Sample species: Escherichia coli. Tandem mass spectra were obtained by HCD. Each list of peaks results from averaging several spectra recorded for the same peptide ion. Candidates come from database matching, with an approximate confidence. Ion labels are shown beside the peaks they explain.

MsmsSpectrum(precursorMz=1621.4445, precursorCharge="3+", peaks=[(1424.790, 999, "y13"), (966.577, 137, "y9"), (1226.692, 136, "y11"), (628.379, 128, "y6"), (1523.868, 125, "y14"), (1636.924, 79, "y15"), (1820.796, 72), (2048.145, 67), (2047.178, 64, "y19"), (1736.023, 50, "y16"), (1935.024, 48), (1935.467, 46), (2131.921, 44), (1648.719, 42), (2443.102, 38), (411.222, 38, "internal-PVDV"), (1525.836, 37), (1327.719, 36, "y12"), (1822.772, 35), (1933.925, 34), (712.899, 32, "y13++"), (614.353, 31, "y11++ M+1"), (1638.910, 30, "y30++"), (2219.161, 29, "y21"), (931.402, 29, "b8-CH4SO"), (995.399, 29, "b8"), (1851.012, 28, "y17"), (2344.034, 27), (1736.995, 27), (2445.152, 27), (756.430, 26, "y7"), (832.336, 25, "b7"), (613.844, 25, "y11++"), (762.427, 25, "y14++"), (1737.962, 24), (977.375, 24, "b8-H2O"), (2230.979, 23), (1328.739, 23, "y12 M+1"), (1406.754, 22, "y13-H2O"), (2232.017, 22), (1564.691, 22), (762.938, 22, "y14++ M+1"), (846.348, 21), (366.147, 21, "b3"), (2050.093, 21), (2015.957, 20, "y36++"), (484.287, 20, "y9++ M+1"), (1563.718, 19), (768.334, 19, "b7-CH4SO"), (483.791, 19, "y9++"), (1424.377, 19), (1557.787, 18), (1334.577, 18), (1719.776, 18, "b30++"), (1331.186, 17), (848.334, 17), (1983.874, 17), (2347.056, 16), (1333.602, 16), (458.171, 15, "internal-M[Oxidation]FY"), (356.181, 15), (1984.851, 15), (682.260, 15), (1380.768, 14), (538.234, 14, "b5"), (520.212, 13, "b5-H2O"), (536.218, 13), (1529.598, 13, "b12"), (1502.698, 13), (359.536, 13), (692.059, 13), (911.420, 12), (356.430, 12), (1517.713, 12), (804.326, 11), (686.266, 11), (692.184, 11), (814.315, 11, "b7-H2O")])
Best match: FMSTAM[Oxidation]FYPC[Carbamidomethyl]NYGYIN[Deamidated]HTLSLDGDPVDVLVPTPYPLQPGSVIR (prob. 0.70); or FMSTAM[Oxidation]FYPC[Carbamidomethyl]N[Deamidated]YGYINHTLSLDGDPVDVLVPTPYPLQPGSVIR (prob. 0.20)
Protein: Inorganic pyrophosphatase (ppa, P0A7A9); Species: Escherichia coli